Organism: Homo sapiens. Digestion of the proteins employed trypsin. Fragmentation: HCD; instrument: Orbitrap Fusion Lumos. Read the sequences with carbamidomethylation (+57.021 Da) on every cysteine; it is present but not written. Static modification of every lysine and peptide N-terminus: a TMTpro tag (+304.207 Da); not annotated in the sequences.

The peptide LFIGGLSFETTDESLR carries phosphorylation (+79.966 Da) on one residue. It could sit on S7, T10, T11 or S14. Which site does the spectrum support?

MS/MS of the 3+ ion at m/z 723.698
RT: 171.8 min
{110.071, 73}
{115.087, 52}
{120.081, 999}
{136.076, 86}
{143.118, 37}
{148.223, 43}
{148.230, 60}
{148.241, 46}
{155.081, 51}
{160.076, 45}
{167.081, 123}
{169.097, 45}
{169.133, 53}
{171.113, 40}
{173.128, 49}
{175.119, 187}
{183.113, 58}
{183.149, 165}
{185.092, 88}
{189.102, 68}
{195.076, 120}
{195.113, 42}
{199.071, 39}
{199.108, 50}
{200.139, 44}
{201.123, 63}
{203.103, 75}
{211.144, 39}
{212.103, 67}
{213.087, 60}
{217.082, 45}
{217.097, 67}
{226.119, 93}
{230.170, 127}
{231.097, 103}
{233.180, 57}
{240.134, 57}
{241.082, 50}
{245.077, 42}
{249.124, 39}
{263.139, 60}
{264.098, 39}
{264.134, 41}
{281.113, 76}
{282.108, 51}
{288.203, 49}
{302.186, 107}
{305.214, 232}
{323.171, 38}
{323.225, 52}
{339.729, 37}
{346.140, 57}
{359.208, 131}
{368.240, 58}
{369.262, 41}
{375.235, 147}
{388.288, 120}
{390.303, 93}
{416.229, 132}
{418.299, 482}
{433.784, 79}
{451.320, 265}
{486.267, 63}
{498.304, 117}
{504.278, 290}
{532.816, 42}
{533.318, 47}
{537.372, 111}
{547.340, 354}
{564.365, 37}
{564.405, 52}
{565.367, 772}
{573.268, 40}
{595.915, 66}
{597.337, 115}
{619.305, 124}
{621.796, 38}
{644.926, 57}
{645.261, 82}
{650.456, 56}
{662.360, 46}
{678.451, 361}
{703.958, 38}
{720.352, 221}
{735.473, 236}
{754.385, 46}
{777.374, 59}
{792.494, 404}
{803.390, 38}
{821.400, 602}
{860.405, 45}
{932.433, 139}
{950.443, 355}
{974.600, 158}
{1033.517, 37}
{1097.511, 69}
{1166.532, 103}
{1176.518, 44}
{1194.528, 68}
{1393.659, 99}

Placement on S7 fits y7 at 821.400, y8 at 950.443 and y9 at 1097.511; placement on T10 does not. Take y6 at 720.352, y7 at 821.400 and y8 at 950.443: this evidence fits S7 and not T11. Compatible with y4 at 504.278, y7 at 821.400 and y8 at 950.443: S7. Not compatible: S14. The peptide is LFIGGLS(ph)FETTDESLR, with the modification on S7.

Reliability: firm, 99%
Annotated peaks: 175.12 = y1; 288.20 = y2; 375.24 = y3; 504.28 = y4; 619.31 = y5; 720.35 = y6; 821.40 = y7; 950.44 = y8; 1097.51 = y9; 418.30 = b1; 565.37 = b2; 678.45 = b3; 735.47 = b4; 792.49 = b5; 486.27 = y4-H2O; 803.39 = y7-H2O; 932.43 = y8-H2O; 1166.53 = y10-H3PO4; 1393.66 = y13-H3PO4; 974.60 = b7-H3PO4; 390.30 = a1; 537.37 = a2; 650.46 = a3; 143.12 = internal IG-CO; 171.11 = internal IG; 173.13 = internal SL-CO; 183.11 = internal SL-H2O; 185.09 = internal TT-H2O; 199.07 = internal TD-H2O; 201.12 = internal SL; 203.10 = internal TT; 213.09 = internal ET-H2O; 217.08 = internal TD; 231.10 = internal ET; 245.08 = internal DE; 120.08 = imm. F; 305.21 = whole tag